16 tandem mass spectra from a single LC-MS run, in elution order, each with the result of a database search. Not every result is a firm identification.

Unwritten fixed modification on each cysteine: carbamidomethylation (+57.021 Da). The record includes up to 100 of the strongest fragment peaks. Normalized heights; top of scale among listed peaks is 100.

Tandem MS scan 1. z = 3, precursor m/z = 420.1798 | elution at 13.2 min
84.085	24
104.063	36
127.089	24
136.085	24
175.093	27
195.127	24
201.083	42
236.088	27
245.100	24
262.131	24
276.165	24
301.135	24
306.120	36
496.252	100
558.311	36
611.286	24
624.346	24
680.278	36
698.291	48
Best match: AMNPM(ox)SDGYTR
Estimated probability: 60%
Alternatives: AM(ox)NPMSDGYTR, 25%
The site of the modification is ambiguous.
Ions assigned, taking the likeliest candidate:
496.252: y4
175.093: a2
611.286: y5
276.165: y2

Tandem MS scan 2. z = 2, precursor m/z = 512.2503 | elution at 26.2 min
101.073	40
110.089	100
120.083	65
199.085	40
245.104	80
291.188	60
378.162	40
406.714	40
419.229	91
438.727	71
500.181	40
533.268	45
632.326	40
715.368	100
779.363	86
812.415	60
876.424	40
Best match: FPM(ox)VNQGSK
Estimated probability: 99%
Alternatives: -
Ions assigned:
419.229: y4
779.363: y7
120.083: F immonium
533.268: y5
876.424: y8
632.326: y6

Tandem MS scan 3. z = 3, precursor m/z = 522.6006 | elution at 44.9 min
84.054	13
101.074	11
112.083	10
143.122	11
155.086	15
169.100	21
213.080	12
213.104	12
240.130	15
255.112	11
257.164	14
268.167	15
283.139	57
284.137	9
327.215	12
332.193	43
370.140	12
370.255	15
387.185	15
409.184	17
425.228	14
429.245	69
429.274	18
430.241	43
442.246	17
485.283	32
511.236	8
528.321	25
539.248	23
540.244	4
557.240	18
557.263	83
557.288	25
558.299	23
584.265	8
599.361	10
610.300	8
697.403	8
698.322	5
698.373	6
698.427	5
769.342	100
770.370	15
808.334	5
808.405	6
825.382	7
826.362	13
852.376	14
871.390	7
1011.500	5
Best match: GLRDDPDTPAVPGQK
Estimated probability: 99%
Alternatives: -
Ions assigned:
769.342: b7
557.263: b5
429.245: y4
283.139: internal PGQ
332.193: y3
528.321: y5
539.248: b5-H2O
442.246: b4
268.167: internal PAV
852.376: b8-H2O
257.164: y2-H2O
327.215: b3
599.361: y6
511.236: b10-NH3++
540.244: b5-NH3

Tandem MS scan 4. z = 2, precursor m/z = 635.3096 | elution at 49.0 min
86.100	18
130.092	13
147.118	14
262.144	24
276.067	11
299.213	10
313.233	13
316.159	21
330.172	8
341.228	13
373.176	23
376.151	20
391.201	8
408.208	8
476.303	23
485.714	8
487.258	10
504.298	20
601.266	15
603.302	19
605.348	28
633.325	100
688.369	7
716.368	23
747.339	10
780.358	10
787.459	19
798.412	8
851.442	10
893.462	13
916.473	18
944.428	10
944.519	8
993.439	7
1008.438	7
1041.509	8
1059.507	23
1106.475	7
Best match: RALYEM(ox)VEDK
Estimated probability: 98%
Alternatives: -
Ions assigned:
633.325: b5
262.144: y2
373.176: y3-H2O
716.368: b6-CH4SO
1059.507: b9-CH4SO
504.298: b4
376.151: internal EM(ox)V
313.233: a3
341.228: b3
487.258: b4-NH3
780.358: b6
1106.475: b9-NH3

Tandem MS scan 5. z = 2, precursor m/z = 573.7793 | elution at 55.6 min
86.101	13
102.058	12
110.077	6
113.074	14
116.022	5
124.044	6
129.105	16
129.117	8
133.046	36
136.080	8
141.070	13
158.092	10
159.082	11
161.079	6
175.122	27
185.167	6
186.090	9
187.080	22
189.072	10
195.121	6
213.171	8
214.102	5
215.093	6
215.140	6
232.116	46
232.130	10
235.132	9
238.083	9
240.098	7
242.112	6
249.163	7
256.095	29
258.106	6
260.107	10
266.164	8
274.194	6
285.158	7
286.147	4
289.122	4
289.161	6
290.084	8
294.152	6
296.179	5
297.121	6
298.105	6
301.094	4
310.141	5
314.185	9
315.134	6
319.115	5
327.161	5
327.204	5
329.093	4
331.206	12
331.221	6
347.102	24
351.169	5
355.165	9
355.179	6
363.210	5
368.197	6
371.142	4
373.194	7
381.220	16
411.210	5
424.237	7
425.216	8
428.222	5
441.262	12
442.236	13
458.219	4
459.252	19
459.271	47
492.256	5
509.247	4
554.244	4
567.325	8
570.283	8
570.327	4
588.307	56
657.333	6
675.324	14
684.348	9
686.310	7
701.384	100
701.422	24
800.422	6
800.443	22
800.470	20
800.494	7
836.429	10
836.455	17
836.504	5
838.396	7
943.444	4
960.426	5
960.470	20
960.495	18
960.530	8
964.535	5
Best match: GECVLEQGVR
Estimated probability: 99%
Alternatives: -
Ions assigned:
701.384: y6
588.307: y5
459.271: y4
175.122: y1
347.102: b3
800.470: y7
960.495: y8
442.236: y4-NH3
331.206: y3
158.092: y1-NH3
314.185: y3-NH3
285.158: internal QGV
373.194: internal CVL
329.093: b3-H2O
286.147: y5-NH3++

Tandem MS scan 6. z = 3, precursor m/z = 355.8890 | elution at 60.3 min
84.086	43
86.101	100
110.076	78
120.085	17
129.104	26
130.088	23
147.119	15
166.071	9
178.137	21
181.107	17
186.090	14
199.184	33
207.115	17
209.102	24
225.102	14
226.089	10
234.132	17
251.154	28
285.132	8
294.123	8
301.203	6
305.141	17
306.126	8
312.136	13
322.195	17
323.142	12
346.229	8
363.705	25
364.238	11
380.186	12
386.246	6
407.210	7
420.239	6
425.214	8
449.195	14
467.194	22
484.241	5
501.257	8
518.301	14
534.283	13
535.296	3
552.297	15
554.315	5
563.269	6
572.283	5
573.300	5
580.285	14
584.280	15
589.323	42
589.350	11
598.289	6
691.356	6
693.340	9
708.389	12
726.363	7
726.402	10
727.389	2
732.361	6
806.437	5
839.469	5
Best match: LLLHANGSLK
Estimated probability: 95%
Alternatives: -
Ions assigned:
589.323: y6
199.184: a2
363.705: y7++
130.088: y1-NH3
518.301: y5
708.389: y7-H2O
323.142: internal HAN
726.402: y7
501.257: y5-NH3
386.246: y4-H2O
420.239: y8++
806.437: b8
839.469: y8

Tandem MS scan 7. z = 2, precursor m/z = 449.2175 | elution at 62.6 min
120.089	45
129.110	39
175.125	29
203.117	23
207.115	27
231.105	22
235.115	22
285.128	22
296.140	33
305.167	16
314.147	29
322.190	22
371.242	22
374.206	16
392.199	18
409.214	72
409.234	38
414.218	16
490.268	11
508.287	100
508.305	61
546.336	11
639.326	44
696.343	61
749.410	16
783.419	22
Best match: GGSGMVSFR
Estimated probability: 99%
Alternatives: -
Ions assigned:
508.287: y4
409.214: y3
696.343: y6
639.326: y5
322.190: y2
392.199: y7++
490.268: y4-H2O

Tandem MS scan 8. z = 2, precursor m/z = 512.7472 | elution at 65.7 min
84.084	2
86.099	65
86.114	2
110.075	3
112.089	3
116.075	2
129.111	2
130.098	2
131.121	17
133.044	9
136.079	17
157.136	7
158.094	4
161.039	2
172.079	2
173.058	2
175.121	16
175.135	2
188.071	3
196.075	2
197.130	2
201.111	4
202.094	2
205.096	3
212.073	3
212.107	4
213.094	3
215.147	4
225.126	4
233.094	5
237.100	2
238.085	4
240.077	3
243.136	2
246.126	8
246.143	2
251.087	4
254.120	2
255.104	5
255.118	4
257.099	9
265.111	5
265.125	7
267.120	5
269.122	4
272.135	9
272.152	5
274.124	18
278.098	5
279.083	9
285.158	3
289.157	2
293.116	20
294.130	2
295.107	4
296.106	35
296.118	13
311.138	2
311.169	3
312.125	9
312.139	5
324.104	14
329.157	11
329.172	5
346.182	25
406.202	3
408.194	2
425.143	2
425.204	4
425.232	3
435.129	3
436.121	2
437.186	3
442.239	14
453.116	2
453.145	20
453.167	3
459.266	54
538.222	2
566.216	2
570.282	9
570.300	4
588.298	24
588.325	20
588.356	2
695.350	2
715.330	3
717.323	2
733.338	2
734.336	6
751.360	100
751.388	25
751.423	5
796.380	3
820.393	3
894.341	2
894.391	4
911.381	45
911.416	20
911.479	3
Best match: ICYEIGNR
Estimated probability: 99%
Alternatives: -
Ions assigned:
751.360: y6
86.099: L/I immonium
459.266: y4
346.182: y3
588.298: y5
911.416: y7
453.145: internal CYE
274.124: b2
175.121: y1
442.239: y4-NH3
329.157: y3-NH3
272.135: y2-NH3
246.126: a2
734.336: y6-NH3
570.300: y5-H2O
158.094: y1-NH3
894.391: y7-NH3
437.186: b3
435.129: internal CYE-H2O
289.157: y2

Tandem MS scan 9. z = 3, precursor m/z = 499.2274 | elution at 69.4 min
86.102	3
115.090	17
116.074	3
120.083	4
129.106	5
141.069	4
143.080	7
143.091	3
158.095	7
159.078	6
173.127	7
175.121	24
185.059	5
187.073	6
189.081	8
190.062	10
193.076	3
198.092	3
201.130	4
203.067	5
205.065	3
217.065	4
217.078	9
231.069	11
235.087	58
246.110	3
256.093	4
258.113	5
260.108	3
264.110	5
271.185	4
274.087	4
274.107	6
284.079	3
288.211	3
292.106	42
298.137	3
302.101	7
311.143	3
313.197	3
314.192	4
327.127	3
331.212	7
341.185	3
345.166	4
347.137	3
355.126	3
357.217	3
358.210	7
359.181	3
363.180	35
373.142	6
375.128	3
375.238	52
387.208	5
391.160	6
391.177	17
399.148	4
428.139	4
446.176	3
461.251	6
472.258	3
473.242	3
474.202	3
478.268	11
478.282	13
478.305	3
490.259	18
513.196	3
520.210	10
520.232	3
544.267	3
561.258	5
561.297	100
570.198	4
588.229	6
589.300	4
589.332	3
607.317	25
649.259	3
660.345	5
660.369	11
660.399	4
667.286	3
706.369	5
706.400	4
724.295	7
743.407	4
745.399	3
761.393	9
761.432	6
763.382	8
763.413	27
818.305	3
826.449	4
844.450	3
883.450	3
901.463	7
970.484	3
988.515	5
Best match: AADDASGM(ox)TVADSLR
Estimated probability: 99%
Alternatives: -
Ions assigned:
561.297: y5
375.238: y3
175.121: y1
490.259: y4
660.369: y6
302.101: internal ADD
143.080: b2
158.095: y1-NH3
358.210: y3-NH3
373.142: b4
588.229: b7
274.107: internal DAS
988.515: y10-CH4SO
258.113: b3
743.407: y7-H2O
256.093: internal DAS-H2O
544.267: y5-NH3
472.258: y4-H2O
473.242: y4-NH3
513.196: b6-H2O
818.305: b9-H2O
355.126: b4-H2O

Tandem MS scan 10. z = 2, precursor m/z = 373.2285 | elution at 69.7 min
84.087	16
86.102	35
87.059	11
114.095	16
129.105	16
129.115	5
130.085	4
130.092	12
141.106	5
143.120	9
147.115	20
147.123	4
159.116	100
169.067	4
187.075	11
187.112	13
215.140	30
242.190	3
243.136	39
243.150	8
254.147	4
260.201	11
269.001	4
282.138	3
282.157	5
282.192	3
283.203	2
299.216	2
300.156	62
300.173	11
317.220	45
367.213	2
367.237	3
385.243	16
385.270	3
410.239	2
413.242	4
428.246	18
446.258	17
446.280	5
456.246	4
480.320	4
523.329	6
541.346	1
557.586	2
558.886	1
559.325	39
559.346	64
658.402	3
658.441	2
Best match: SVLEGLK
Estimated probability: 60%
Alternatives: SVLEGIK, 35%
These differ only by I and L, which have the same mass.
Ions assigned, taking the likeliest candidate:
159.116: a2
559.346: y5
300.156: internal LEG
317.220: y3
147.115: y1
428.246: y4-H2O
446.258: y4
260.201: y2
130.085: y1-NH3
413.242: internal LEGL
658.402: y6

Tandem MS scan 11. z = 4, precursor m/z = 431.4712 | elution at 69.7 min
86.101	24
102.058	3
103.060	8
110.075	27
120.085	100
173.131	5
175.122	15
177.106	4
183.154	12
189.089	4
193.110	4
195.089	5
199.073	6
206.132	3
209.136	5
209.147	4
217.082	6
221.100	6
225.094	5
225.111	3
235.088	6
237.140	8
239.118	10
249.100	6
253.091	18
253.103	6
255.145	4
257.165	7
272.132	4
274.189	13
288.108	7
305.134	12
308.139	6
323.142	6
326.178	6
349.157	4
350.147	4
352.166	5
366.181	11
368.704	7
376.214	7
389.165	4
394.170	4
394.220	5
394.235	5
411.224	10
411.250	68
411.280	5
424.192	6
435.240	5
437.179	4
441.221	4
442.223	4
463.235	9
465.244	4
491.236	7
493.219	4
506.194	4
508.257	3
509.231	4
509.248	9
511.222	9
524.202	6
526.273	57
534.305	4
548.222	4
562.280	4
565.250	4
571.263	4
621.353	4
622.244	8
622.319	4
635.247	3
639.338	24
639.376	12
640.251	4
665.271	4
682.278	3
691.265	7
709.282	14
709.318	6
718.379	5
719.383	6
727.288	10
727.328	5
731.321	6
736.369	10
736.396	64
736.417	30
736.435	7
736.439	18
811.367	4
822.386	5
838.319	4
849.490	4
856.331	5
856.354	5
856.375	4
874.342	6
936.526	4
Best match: FGQHTSESIPIDHVR
Estimated probability: 99%
Alternatives: -
Ions assigned:
411.250: y3
526.273: y4
736.417: y6
175.122: y1
274.189: y2
509.248: y4-NH3
368.704: y6++
257.165: y2-NH3
719.383: y6-NH3
424.192: internal GQHT
394.220: y3-NH3
856.354: b8-H2O
571.263: b5
622.319: y5-NH3
394.170: b7++
621.353: y5-H2O
936.526: y8
465.244: internal IDHV
849.490: y7
508.257: y4-H2O

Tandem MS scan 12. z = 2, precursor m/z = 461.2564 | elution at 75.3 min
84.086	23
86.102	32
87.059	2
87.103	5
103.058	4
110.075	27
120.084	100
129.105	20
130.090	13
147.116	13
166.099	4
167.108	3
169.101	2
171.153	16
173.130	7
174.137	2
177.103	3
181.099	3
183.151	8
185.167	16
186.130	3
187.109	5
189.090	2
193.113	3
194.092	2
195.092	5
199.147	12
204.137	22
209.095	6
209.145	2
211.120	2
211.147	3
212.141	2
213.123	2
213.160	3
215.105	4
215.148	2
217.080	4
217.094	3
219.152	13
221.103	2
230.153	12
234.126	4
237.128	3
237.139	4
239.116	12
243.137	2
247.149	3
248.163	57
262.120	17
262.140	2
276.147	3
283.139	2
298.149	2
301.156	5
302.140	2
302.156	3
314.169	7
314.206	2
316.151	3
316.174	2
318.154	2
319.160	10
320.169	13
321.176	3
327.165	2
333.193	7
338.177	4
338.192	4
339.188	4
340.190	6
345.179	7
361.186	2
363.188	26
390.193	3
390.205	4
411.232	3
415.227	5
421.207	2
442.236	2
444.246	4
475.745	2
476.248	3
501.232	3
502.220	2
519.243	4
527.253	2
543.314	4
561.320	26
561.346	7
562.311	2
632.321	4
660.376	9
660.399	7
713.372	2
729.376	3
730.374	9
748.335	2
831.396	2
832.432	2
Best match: GGFVVVDTK
Estimated probability: 95%
Alternatives: -
Ions assigned:
248.163: y2
561.320: y5
363.188: y3
262.120: b3
230.153: y2-H2O
660.399: y6
345.179: y3-H2O
333.193: a4
543.314: y5-H2O
444.246: y4-H2O
234.126: a3
316.151: internal VDT
361.186: b4

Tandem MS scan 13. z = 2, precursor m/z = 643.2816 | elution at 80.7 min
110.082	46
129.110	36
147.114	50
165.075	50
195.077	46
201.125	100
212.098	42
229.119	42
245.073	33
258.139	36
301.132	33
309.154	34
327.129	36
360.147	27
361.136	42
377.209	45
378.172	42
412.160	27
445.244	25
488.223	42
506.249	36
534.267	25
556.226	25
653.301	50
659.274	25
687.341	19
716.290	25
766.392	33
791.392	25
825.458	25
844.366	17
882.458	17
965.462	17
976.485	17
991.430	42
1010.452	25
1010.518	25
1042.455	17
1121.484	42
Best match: M(ox)QDELFETEK
Estimated probability: 99%
Alternatives: -
Ions assigned:
147.114: y1
653.301: y5
377.209: y3
1121.484: y9-NH3
327.129: b3-CH4SO
506.249: y4
766.392: y6
1010.452: y8

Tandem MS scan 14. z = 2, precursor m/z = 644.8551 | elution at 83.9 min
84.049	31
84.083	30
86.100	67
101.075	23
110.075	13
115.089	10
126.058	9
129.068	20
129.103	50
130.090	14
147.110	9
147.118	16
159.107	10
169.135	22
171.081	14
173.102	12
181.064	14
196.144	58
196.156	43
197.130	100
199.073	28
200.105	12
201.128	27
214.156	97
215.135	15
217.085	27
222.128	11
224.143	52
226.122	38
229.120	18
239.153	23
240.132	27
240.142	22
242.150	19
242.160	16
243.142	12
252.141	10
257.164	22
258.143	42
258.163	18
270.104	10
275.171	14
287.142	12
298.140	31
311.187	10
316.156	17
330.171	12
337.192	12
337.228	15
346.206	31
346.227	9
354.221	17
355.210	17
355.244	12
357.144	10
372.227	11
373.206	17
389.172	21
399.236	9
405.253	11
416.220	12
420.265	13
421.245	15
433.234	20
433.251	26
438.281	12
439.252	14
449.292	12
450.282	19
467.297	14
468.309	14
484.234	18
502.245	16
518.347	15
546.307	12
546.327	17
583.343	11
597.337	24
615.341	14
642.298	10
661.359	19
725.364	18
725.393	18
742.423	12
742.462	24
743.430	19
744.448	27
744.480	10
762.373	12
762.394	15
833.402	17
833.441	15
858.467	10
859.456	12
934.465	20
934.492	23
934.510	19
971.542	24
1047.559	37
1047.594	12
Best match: QIITATDISAQK
Estimated probability: 99%
Alternatives: -
Ions assigned:
214.156: a2
224.143: b2-H2O
129.103: y1-H2O
258.143: y2-NH3
1047.559: y10
346.206: y3
934.492: y9
433.234: y4
242.150: b2
661.359: y6
725.393: b7-H2O
546.327: y5
833.441: y8
337.228: b3-H2O
762.394: y7
275.171: y2
439.252: b4-NH3
416.220: y4-NH3
147.110: y1

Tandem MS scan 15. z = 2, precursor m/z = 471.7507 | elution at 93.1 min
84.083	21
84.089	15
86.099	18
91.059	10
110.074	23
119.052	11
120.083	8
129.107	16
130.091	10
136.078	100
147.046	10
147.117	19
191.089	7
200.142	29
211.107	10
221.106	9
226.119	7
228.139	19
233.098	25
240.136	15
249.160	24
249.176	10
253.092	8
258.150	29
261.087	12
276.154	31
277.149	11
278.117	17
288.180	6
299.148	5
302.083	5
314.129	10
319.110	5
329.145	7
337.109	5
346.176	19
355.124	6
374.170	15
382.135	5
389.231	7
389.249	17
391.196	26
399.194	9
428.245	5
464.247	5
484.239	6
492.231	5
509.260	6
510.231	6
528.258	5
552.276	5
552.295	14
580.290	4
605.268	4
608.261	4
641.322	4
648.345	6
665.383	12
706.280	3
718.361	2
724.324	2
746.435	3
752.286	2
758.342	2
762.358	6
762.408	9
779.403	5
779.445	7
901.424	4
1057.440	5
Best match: YNIYIEK
Estimated probability: 90%
Alternatives: -
Ions assigned:
136.078: Y immonium
276.154: y2
391.196: b3
86.099: L/I immonium
278.117: b2
374.170: b3-NH3
552.295: y4
261.087: b2-NH3
665.383: y5
762.408: y6-NH3
779.445: y6
389.231: y3
648.345: y5-NH3

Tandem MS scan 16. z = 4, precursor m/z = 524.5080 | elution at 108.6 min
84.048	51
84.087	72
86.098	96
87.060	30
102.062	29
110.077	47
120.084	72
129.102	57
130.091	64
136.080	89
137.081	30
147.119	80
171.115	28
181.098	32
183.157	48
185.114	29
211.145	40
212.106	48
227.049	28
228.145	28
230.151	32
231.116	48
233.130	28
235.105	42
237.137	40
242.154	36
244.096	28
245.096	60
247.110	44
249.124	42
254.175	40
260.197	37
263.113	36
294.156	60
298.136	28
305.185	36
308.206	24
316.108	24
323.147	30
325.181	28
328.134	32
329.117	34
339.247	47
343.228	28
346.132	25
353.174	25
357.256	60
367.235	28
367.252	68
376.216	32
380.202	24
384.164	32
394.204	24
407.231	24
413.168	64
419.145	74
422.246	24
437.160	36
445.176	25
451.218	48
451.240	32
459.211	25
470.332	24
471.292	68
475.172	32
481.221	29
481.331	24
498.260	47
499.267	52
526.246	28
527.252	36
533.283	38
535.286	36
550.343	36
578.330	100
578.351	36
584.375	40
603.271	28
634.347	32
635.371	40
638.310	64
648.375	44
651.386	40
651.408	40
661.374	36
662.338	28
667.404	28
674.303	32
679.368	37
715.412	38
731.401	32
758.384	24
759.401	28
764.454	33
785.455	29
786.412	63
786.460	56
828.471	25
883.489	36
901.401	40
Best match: GSSHPHALNLPM(ox)QAFDASAK
Estimated probability: 90%
Alternatives: -
Ions assigned:
86.098: L/I immonium
638.310: y6
129.102: y1-H2O
451.218: b9++
305.185: y3
376.216: y4
674.303: b7
603.271: b6

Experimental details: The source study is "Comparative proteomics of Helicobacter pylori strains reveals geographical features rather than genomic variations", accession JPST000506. Sample conditions: organism: Helicobacter pylori. Proteolysis was carried out with trypsin.